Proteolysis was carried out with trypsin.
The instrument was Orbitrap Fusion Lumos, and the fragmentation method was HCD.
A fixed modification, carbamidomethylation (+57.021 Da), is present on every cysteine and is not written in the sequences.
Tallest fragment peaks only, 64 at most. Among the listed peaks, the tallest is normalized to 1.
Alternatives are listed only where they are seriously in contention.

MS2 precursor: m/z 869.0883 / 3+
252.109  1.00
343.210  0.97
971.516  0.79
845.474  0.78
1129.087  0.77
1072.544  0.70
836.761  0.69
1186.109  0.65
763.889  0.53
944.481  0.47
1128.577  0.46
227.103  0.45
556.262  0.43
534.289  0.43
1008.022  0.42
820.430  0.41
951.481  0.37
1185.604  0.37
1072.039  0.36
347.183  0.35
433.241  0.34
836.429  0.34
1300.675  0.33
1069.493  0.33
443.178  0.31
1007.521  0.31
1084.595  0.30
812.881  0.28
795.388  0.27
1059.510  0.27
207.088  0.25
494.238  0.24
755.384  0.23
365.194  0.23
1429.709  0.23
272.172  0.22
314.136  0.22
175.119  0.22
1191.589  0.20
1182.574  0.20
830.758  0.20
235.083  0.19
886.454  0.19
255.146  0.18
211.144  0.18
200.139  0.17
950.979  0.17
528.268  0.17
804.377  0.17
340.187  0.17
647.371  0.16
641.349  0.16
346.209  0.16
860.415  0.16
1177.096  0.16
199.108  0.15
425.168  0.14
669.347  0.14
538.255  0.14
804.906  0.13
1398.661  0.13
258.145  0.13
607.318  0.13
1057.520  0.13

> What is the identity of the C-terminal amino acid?
That is arginine (R).

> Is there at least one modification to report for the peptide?
Yes. Present: phosphorylation on S12.

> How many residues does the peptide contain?
It contains 23 residues.

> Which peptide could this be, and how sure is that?
HNIEIEYVPRKS[Phospho]DAGISSADAPR (0.99)

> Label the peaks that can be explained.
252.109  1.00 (b2)
343.210  0.97 (y3)
971.516  0.79 (?)
845.474  0.78 (?)
1129.087  0.77 (y21-98(2+) 13C)
1072.544  0.70 (y20-98(2+) 13C)
836.761  0.69 (parent-98(3+) 13C)
1186.109  0.65 (y22-98(2+) 13C)
763.889  0.53 (?)
944.481  0.47 (y10)
1128.577  0.46 (y21-98(2+))
227.103  0.45 (?)
556.262  0.43 (?)
534.289  0.43 (?)
1008.022  0.42 (y19-98(2+) 13C)
820.430  0.41 (?)
951.481  0.37 (y18-98(2+) 13C)
1185.604  0.37 (y22-98(2+))
1072.039  0.36 (y20-98(2+))
347.183  0.35 (b3-18)
433.241  0.34 (?)
836.429  0.34 (parent-98(3+))
1300.675  0.33 (?)
1069.493  0.33 (?)
443.178  0.31 (?)
1007.521  0.31 (y19-98(2+))
1084.595  0.30 (?)
812.881  0.28 (?)
795.388  0.27 (?)
1059.510  0.27 (y11)
207.088  0.25 (?)
494.238  0.24 (b4)
755.384  0.23 (?)
365.194  0.23 (b3)
1429.709  0.23 (?)
272.172  0.22 (y2)
314.136  0.22 (?)
175.119  0.22 (y1)
1191.589  0.20 (?)
1182.574  0.20 (?)
830.758  0.20 (?)
235.083  0.19 (b2-17)
886.454  0.19 (y17-98(2+))
255.146  0.18 (y2-17)
211.144  0.18 (?)
200.139  0.17 (?)
950.979  0.17 (y18-98(2+))
528.268  0.17 (?)
804.377  0.17 (y15(2+))
340.187  0.17 (?)
647.371  0.16 (?)
641.349  0.16 (?)
346.209  0.16 (?)
860.415  0.16 (?)
1177.096  0.16 (?)
199.108  0.15 (?)
425.168  0.14 (?)
669.347  0.14 (?)
538.255  0.14 (?)
804.906  0.13 (?)
1398.661  0.13 (?)
258.145  0.13 (int(GIS))
607.318  0.13 (b5)
1057.520  0.13 (?)

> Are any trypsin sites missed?
Count: 2. Location: after R10 and K11.